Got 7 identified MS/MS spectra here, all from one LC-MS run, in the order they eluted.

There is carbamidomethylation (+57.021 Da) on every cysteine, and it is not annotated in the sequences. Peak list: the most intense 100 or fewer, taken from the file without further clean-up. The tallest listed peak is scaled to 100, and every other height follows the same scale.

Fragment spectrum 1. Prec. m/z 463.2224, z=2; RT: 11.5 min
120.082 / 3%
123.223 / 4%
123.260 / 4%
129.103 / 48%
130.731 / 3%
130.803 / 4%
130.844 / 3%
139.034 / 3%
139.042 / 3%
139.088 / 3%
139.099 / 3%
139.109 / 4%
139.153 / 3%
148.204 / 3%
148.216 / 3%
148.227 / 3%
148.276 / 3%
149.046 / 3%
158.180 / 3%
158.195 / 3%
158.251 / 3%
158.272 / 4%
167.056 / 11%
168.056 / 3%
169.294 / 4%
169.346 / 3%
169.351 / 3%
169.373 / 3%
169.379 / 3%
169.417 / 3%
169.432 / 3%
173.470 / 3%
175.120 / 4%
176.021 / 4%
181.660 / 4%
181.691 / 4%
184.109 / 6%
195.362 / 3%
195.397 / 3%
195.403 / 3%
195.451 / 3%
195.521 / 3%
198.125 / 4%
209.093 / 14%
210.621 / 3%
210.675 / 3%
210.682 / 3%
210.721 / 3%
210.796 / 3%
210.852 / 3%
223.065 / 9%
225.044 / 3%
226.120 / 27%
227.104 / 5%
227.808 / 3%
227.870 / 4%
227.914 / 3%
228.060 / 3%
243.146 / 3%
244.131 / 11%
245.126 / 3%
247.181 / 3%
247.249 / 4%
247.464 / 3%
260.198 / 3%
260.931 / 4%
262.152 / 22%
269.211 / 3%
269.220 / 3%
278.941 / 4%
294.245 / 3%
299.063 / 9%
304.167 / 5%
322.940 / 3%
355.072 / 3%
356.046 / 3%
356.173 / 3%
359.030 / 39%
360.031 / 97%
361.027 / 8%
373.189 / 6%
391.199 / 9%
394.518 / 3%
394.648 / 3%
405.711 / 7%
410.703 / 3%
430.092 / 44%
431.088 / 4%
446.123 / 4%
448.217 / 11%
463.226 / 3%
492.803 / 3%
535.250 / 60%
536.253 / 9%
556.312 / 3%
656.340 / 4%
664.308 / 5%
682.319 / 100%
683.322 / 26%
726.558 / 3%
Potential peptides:
* DKFSGESR	99%
Cleavages seen: 7 of 7; Order taken from the database: none
Interpreted peaks: 682.319 = y6; 535.250 = b5; 226.120 = b2-H2O; 683.322 = y6 M+1; 262.152 = y2; 244.131 = b2; 448.217 = y4; 536.253 = b5 M+1; 391.199 = b3; 405.711 = y7++; 373.189 = b3-H2O; 664.308 = y6-H2O; 227.104 = b2-NH3; 175.120 = y1; 245.126 = y2-NH3; 120.082 = imm(F); 463.226 = parent++

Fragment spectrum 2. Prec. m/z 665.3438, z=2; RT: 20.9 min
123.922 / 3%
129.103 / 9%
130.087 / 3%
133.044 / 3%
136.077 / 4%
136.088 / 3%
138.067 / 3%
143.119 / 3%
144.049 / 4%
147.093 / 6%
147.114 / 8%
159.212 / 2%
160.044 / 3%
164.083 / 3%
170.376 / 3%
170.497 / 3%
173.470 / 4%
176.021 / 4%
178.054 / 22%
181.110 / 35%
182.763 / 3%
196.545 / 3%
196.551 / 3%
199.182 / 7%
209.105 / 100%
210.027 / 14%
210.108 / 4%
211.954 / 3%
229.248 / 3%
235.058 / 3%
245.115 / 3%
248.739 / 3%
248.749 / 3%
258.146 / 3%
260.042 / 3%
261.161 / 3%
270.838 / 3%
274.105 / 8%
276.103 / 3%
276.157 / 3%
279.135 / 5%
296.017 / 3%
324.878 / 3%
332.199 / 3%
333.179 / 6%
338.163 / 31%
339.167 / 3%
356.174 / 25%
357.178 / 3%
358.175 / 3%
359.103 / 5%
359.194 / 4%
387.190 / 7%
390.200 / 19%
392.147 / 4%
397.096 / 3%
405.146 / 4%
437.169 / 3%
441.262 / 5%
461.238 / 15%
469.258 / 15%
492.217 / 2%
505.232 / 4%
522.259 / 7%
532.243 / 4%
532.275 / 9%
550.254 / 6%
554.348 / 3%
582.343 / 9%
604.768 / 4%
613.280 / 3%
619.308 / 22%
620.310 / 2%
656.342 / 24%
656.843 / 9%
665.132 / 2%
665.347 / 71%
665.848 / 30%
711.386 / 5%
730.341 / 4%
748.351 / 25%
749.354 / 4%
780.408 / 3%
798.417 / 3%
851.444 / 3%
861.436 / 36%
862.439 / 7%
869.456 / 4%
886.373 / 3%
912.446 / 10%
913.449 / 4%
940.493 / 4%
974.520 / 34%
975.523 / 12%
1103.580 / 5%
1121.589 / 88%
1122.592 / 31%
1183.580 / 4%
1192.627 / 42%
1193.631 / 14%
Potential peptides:
* HAFLLESAAGGEK	99%
Cleavages seen: 12 of 12; Order taken from the database: none
Interpreted peaks: 209.105 = b2; 1121.589 = y11; 665.347 = parent++; 1192.627 = y12; 861.436 = y9; 181.110 = a2; 974.520 = y10; 1122.592 = y11 M+1; 338.163 = b3-H2O; 665.848 = parent++ M+1; 748.351 = y8; 356.174 = b3; 656.342 = parent-H2O++; 619.308 = y7; 390.200 = y4; 469.258 = b4; 461.238 = y5; 1193.631 = y12 M+1; 975.523 = y10 M+1; 582.343 = b5; 532.275 = y6; 656.843 = parent-H2O++ M+1; 129.103 = y1-H2O; 147.114 = y1; 862.439 = y9 M+1; 333.179 = y3; 711.386 = b6; 441.262 = a4; 1103.580 = y11-H2O; 749.354 = y8 M+1; 869.456 = b8; 1183.580 = b12; 210.108 = b2 M+1; 730.341 = y8-H2O; 940.493 = b9; 258.146 = y2-H2O; 339.167 = b3-H2O M+1; 780.408 = b7-H2O; 130.087 = y1-NH3; 276.157 = y2; 357.178 = b3 M+1; 798.417 = b7; 851.444 = b8-H2O; 261.161 = internal FL; 332.199 = internal AFL; 554.348 = a5; 620.310 = y7 M+1

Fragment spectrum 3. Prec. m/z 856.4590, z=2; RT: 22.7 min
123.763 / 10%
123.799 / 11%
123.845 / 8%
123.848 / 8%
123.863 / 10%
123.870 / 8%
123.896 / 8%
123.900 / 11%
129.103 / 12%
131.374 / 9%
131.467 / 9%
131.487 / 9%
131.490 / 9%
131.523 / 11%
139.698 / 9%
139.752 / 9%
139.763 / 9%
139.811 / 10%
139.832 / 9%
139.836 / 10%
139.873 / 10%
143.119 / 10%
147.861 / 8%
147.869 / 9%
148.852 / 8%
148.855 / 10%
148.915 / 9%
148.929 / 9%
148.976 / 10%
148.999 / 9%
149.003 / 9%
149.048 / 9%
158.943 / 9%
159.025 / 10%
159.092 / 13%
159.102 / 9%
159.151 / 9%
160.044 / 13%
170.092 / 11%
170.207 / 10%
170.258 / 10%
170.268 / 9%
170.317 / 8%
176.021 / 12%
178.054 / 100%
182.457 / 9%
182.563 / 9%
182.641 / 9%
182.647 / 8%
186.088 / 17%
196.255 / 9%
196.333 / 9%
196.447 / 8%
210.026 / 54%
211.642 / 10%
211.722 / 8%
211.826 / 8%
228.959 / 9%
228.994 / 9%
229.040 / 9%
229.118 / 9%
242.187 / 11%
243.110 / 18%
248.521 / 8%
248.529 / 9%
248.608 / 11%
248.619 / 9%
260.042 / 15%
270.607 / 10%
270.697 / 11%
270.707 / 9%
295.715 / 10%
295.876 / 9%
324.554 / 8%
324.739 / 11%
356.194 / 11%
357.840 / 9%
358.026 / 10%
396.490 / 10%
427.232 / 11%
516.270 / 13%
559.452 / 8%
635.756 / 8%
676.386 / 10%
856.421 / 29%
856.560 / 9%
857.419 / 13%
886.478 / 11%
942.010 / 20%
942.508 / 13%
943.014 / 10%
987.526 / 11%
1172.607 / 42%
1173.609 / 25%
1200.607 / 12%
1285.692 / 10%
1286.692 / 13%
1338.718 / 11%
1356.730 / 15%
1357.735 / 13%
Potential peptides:
* NAGIAIGQTGAIQVNER	90%
Cleavages seen: 7 of 16; Order taken from the database: N1-A2, G7-Q8, G10-R17
Interpreted peaks: 1172.607 = y11; 1173.609 = y11 M+1; 243.110 = b3; 186.088 = b2; 1356.730 = y13; 1286.692 = y12 M+1; 1357.735 = y13 M+1; 1338.718 = y13-H2O; 427.232 = b5; 886.478 = y8; 987.526 = y9; 356.194 = b4; 1285.692 = y12

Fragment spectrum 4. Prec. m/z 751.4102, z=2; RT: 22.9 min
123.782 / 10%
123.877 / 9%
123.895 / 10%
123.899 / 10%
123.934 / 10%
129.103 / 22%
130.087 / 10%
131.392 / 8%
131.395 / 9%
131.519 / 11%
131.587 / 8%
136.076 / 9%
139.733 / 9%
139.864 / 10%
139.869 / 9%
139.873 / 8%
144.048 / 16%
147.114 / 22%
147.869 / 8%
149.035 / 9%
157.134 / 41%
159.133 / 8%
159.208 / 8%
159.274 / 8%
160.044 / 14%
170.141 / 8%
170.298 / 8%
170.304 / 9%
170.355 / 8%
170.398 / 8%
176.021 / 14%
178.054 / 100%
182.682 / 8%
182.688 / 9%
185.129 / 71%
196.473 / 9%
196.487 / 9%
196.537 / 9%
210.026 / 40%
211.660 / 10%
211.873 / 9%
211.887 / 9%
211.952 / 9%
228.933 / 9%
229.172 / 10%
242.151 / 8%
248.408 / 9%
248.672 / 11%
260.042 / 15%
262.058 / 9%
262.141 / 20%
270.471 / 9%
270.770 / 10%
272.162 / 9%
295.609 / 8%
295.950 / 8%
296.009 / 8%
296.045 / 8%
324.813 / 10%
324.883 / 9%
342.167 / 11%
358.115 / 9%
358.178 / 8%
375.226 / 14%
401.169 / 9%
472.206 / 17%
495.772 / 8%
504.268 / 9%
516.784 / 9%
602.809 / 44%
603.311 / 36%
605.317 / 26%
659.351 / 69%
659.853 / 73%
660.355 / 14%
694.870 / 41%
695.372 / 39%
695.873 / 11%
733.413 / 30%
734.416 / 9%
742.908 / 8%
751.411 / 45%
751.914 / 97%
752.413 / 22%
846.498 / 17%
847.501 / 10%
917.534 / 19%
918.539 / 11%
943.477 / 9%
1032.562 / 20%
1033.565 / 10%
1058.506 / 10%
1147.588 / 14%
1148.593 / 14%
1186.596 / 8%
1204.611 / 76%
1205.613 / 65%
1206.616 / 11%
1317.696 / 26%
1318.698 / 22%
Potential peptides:
* IAIGDDALKTELDK	99%
Cleavages seen: 13 of 13; Order taken from the database: none
Interpreted peaks: 1204.611 = y11; 659.853 = y12++ M+1; 185.129 = b2; 659.351 = y12++; 1205.613 = y11 M+1; 751.411 = parent++; 602.809 = y11++; 157.134 = a2; 694.870 = y13++; 695.372 = y13++ M+1; 603.311 = y11++ M+1; 733.413 = y6; 1317.696 = y12; 605.317 = y5; 129.103 = y1-H2O; 1318.698 = y12 M+1; 147.114 = y1; 1032.562 = y9; 262.141 = y2; 917.534 = y8; 846.498 = y7; 1147.588 = y10; 660.355 = y12++ M+2; 375.226 = y3; 1148.593 = y10 M+1; 1206.616 = y11 M+2; 695.873 = y13++ M+2; 918.539 = y8 M+1; 847.501 = y7 M+1; 130.087 = y1-NH3; 1033.565 = y9 M+1; 734.416 = y6 M+1; 401.169 = internal IGDD; 504.268 = y4; 516.784 = y9++; 242.151 = internal AIG; 1186.596 = y11-H2O

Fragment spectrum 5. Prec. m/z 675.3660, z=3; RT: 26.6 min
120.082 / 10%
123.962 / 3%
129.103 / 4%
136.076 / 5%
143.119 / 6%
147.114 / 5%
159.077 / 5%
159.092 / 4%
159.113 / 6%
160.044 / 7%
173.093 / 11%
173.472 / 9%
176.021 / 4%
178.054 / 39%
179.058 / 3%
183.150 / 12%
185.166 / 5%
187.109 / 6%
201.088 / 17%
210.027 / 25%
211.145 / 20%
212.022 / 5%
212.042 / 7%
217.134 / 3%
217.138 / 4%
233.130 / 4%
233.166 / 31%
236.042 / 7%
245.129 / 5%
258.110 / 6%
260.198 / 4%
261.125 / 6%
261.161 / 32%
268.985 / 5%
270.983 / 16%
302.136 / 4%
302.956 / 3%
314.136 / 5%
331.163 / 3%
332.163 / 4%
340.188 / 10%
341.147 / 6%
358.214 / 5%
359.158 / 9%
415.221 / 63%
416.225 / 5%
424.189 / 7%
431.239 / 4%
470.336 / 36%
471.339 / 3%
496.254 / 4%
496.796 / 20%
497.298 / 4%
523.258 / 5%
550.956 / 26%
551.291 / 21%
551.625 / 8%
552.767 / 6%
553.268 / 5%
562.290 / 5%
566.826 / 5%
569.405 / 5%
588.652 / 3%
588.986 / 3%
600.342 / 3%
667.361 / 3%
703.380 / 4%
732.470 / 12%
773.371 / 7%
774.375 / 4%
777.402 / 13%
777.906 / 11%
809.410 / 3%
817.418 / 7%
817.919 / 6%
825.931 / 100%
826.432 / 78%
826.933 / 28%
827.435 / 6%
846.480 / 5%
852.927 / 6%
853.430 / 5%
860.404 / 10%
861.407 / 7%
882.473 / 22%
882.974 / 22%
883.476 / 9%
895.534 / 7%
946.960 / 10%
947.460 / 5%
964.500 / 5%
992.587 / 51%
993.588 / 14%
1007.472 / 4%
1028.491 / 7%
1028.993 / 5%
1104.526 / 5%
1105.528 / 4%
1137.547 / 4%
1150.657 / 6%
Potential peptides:
* FILPGYNVRPGEIHGAAGR	90%
Cleavages seen: 6 of 18; Order taken from the database: F1-I2, G5-Y6, N7-R9, P10-H14, G15-R19
Interpreted peaks: 261.161 = b2; 233.166 = a2; 550.956 = y16+++; 882.473 = y17++; 882.974 = y17++ M+1; 551.291 = y16+++ M+1; 777.402 = y15++; 777.906 = y15++ M+1; 120.082 = imm(F); 883.476 = y17++ M+2; 551.625 = y16+++ M+2; 136.076 = imm(Y); 964.500 = y10; 431.239 = y5; 588.652 = y17+++; 667.361 = y13++; 588.986 = y17+++ M+1

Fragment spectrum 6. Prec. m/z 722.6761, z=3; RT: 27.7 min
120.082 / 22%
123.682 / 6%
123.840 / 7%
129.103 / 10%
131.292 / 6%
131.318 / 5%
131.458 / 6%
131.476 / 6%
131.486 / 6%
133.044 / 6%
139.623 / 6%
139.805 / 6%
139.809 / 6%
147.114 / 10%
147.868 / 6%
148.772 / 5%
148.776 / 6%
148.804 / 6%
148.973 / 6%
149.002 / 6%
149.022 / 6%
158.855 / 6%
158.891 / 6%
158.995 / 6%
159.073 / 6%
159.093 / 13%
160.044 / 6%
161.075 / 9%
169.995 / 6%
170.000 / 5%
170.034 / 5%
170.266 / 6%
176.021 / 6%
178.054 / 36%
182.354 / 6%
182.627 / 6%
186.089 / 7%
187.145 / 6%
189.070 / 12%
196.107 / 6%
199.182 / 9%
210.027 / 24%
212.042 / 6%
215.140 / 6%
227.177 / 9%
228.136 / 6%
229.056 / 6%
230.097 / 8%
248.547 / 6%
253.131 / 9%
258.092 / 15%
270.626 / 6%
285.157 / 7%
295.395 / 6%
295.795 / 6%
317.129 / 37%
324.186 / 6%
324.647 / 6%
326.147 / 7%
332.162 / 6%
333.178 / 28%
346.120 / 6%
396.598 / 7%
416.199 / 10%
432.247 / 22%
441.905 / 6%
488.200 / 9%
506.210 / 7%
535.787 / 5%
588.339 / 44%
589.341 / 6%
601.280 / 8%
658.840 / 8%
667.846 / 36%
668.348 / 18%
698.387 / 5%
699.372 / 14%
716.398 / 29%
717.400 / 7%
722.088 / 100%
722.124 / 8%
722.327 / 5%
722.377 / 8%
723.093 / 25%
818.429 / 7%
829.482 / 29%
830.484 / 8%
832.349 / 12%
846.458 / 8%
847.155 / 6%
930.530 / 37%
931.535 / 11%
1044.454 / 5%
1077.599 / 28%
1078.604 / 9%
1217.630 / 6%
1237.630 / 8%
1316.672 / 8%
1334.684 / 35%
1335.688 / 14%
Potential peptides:
* GMQVGQCAPCFTLQGVVGEK	99%
Cleavages seen: 14 of 19; Order taken from the database: G1-M2, G5-Q6, C7-A8, G15-V16, G18-E19
Interpreted peaks: 588.339 = y6; 317.129 = b3; 930.530 = y9; 667.846 = y12++; 1334.684 = y12; 716.398 = y7; 829.482 = y8; 333.178 = y3; 1077.599 = y10; 432.247 = y4; 120.082 = imm(F); 668.348 = y12++ M+1; 258.092 = internal PC; 699.372 = y7-NH3; 1335.688 = y12 M+1; 832.349 = b8; 189.070 = b2; 931.535 = y9 M+1; 147.114 = y1; 416.199 = b4; 129.103 = y1-H2O; 161.075 = a2; 1078.604 = y10 M+1; 230.097 = internal PC-CO; 601.280 = b6; 658.840 = y12-H2O++; 1237.630 = y11; 1316.672 = y12-H2O; 830.484 = y8 M+1; 186.089 = internal GQ; 717.400 = y7 M+1; 506.210 = internal PCFT; 285.157 = internal QVG; 589.341 = y6 M+1; 133.044 = imm(C(cam)); 346.120 = internal GQC; 187.145 = internal TL-CO; 228.136 = internal QV; 215.140 = internal TL; 698.387 = y7-H2O

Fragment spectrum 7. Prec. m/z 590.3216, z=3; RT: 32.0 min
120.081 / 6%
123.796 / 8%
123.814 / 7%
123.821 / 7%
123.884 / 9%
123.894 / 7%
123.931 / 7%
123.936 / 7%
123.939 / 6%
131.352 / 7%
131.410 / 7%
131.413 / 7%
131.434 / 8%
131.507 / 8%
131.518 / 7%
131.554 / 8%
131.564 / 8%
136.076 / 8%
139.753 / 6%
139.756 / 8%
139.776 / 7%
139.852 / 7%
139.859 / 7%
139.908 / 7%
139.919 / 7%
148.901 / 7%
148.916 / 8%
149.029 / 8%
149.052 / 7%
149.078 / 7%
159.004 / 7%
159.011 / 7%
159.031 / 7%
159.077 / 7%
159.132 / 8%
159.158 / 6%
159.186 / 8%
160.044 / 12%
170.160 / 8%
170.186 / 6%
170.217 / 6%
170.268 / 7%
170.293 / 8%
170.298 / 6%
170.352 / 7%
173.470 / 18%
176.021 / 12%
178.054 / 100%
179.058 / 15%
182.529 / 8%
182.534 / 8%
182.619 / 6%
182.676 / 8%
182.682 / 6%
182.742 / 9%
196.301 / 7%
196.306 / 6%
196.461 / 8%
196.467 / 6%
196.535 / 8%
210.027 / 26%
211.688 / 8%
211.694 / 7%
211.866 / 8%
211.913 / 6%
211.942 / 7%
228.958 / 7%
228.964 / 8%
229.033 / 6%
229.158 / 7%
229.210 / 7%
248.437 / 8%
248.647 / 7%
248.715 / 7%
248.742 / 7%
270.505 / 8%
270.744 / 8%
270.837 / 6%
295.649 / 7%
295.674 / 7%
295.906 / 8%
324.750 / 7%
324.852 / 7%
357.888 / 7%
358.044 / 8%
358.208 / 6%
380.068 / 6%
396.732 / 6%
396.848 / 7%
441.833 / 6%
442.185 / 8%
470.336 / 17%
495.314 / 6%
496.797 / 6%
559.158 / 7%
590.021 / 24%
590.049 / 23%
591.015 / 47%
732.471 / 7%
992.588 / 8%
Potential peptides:
* GTLFAEGTPYYVPLLK	90%
Cleavages seen: 4 of 15; Order taken from the database: G1-T2, L3-T8, P9-Y10, Y11-V12, P13-K16
Interpreted peaks: 470.336 = y4; 136.076 = imm(Y); 992.588 = y8; 159.077 = b2; 732.471 = y6; 496.797 = y8++; 120.081 = imm(F)

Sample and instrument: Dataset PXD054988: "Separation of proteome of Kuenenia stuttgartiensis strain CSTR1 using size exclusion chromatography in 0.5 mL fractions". Derived from Candidatus Kuenenia stuttgartensis. Cell extract of the anammox bacterium Kuenenia stuttgartiensis strain CSTR1 was separated by size exclusion chromatography into 0.5 mL fractions. Each fraction and the crude extract were analysed by shotgun proteomics to map protein elution profiles. Conditions of this sample: run type: fraction series; strain: CSTR1; material: cell extract; extract: size exclusion fraction F17 (0.5 mL); fraction: F17. Peptides were generated by digestion with trypsin. Tandem mass spectra were obtained on Orbitrap Fusion by means of HCD fragmentation.